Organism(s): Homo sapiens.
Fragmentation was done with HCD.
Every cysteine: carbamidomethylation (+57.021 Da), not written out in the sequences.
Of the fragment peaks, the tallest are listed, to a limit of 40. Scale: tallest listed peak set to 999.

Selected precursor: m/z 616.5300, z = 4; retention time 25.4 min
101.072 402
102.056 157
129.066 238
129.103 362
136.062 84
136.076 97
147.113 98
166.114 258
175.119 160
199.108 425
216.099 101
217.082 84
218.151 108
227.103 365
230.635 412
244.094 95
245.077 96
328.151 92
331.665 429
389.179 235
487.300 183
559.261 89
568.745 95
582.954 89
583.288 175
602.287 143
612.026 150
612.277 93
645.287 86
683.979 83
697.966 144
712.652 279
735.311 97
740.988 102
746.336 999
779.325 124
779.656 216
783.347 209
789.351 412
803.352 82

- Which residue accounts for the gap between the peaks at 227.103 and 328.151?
  Peak-to-peak difference 101.048; matches threonine (T), residue mass 101.048.

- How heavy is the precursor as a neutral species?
  The value is 2462.091 Da, the product of (m/z − 1.00728) and 4.

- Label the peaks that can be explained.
  immonium E = 102.056; y2^2 = 166.114; y1 = 175.119; a2 = 199.108; int. EN-CO = 216.099; int. SE = 217.082; b2 = 227.103; y3^2 = 230.635; int. EN = 244.094; int. ED = 245.077; b3 = 328.151; y5^2 = 331.665; y6^2 = 389.179; y15^3 = 602.287; parent-H2O^4 = 612.026; parent-NH3^4 = 612.277; y18^3 = 712.652; y19^3 = 746.336; y20^3 = 789.351

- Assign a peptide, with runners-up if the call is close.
  PETSEDENDRVVVTDDSDERR [almost certain]

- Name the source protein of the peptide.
  Myb-binding protein 1A (MYBBP1A, Q9BQG0), residues 695 to 715.

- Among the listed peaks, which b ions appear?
  b2 and b3.

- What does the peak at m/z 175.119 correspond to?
  The ion y1 gives the peak at m/z 175.119; it corresponds to the last residue (R), charge 1+.